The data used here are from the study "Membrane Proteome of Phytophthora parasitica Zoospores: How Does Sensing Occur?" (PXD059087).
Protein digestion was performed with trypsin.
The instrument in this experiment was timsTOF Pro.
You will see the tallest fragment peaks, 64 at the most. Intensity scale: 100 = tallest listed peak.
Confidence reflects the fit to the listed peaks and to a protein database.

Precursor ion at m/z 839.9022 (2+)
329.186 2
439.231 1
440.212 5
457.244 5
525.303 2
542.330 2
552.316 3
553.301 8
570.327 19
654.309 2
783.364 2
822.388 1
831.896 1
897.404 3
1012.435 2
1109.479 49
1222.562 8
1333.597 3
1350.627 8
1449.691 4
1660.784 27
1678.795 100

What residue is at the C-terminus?
K, that is, lysine.

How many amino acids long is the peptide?
Its length is 15 residues.

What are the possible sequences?
QTVQIPDNEGGYTEK
Match confidence: 99%

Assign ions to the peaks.
329.186: b3; 439.231: b4-H2O; 440.212: b4-NH3; 457.244: b4; 542.330: a5; 552.316: b5-H2O; 553.301: b5-NH3; 570.327: b5; 654.309: y6; 783.364: y7; 897.404: y8; 1012.435: y9; 1109.479: y10; 1222.562: y11; 1333.597: y12-NH3; 1350.627: y12; 1449.691: y13; 1678.795: parent

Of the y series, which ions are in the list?
y6, y7, y8, y9, y10, y11, y12 and y13.

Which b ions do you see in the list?
b3, b4 and b5.

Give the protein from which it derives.
EF-hand domain-containing protein (AM587_10015771, A0A0W8DWC5), residues 310 to 324; the same sequence is also encoded elsewhere (other genes: 1).